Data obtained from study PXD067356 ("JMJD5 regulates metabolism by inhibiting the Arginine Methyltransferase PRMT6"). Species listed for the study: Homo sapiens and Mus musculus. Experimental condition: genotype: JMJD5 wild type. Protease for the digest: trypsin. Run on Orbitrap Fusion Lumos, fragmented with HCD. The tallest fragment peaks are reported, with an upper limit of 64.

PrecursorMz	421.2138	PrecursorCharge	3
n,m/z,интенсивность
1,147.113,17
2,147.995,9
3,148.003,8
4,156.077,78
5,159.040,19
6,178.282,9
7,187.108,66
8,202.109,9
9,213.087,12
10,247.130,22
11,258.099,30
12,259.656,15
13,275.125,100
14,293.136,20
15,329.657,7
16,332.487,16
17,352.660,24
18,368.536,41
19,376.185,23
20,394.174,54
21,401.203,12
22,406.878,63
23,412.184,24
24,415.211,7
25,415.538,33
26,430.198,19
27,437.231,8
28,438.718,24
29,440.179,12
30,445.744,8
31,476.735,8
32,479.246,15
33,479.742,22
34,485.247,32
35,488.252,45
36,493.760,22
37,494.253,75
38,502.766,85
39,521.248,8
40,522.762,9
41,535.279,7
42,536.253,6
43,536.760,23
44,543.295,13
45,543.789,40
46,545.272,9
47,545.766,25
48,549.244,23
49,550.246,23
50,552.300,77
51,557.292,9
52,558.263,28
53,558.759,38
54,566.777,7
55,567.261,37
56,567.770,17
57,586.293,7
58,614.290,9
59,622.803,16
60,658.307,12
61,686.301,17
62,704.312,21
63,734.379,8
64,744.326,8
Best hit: [Carbamyl]-DVNRTDRTNK
Certainty: good, 85%
Not ruled out: none in contention
Modified residues: carbamylation on the N-terminus; Theoretical neutral mass: 1260.6171 Da; Precursor mass error: +2.0 ppm; Explained intensity: 32%; Cleavages seen: 6 of 9; Stretches of unproven order: T5-D6, R7-N9
Ion assignments:
147.113 y1
159.040 b1
259.656 y4^2
368.536 y9^3
415.211 precursor-H2O^3
415.538 precursor-NH3^3
437.231 y7-NH3^2
445.744 y7^2
493.760 y8-H2O^2
494.253 y8-NH3^2
502.766 y8^2
543.295 y9-H2O^2
543.789 y9-NH3^2
552.300 y9^2
558.263 b9^2
734.379 y6
744.326 b6